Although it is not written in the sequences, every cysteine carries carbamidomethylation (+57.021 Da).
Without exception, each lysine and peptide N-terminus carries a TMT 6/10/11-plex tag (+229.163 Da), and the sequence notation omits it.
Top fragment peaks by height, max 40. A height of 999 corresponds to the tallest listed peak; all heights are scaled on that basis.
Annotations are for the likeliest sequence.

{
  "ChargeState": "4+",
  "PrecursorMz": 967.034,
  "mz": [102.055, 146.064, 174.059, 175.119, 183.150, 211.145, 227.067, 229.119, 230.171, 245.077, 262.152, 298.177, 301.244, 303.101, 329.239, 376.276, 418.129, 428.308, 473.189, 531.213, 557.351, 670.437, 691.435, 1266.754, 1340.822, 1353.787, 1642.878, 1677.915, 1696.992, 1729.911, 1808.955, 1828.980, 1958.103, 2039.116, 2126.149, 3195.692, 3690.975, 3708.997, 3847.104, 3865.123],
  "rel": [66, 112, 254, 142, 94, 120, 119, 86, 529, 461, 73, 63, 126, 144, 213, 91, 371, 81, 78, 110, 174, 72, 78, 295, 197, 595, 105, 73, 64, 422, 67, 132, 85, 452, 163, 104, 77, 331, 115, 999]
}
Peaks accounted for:
175.119: y(1) +R
262.152: y(2) +S
1677.915: y(13)
1808.955: y(14) +M
3195.692: y(25)
329.239: b(1) +V
428.308: b(2) +V
557.351: b(3) +E
670.437: b(4) +L
1340.822: b(8)
1696.992: b(12)
1958.103: b(14) +FN
301.244: a(1)
3865.123: p
102.055: imm(E)
230.171: intact tag
Proposed sequence: VVELPKTDEGLGFNVMGGKEQNSPIYISR
How sure: 0.90
Chemical formula: C164[13C]12H285N40[15N]3O51S
Calculated monoisotopic mass: 3864.1064 Da
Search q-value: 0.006
Protein's organism: Homo sapiens
Stretches of unproven order: P5-D8, E9-G12, F13-N14, G17-I27

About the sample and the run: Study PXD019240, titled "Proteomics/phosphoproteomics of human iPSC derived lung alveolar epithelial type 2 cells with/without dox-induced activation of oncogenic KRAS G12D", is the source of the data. Sampled organism(s): Homo sapiens. The sample: strain: iPSC line with NKX2-1 GFP and SFTPC tdTomato reporters; material: iPSC-derived alveolar epithelial type 2 cells; genotype: doxycycline-inducible KRAS G12D in AAVS1; extract: whole proteome; tmt mix: doxycycline vs vehicle. Proteins were subjected to digestion with trypsin. The mass spectrometer used for acquisition was Q Exactive HF-X. Where isotope peaks gave a fragment's charge, it was converted to its singly charged m/z.